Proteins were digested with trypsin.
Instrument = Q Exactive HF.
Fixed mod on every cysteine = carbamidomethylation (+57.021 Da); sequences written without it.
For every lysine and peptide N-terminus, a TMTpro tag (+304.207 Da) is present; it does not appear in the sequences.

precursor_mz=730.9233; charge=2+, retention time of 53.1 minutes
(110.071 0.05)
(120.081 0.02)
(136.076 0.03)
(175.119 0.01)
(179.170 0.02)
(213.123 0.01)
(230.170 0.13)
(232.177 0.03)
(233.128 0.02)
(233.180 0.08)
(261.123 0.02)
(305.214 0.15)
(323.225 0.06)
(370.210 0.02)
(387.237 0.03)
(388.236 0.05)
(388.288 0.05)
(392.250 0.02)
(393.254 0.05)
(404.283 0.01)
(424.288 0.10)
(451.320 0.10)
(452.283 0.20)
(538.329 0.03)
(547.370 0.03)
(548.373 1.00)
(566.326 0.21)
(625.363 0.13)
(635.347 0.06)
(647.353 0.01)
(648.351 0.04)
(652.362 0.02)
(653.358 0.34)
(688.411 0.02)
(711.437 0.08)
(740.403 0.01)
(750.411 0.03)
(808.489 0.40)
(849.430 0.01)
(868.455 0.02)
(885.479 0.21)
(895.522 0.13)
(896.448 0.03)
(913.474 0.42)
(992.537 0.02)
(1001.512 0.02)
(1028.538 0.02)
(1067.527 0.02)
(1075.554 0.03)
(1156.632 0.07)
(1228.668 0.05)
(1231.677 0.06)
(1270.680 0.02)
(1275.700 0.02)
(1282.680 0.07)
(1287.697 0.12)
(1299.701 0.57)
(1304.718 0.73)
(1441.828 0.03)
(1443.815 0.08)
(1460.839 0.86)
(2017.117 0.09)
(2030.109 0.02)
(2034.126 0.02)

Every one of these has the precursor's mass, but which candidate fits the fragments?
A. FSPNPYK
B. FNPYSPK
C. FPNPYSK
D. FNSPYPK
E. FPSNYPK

(D)

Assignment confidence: firm, 99%
Annotation: 120.081 imm(F), 136.076 imm(Y), 233.128 int. PY-28, 261.123 int. PY, 305.214 whole tag, 424.288 a1, 451.320 y1, 452.283 b1, 538.329 a2, 548.373 y2, 566.326 b2, 625.363 a3, 635.347 b3-18, 653.358 b3, 711.437 y3, 750.411 b4, 808.489 y4, 885.479 a5, 895.522 y5, 896.448 b5-17, 913.474 b5, 992.537 y6-17, 1460.839 p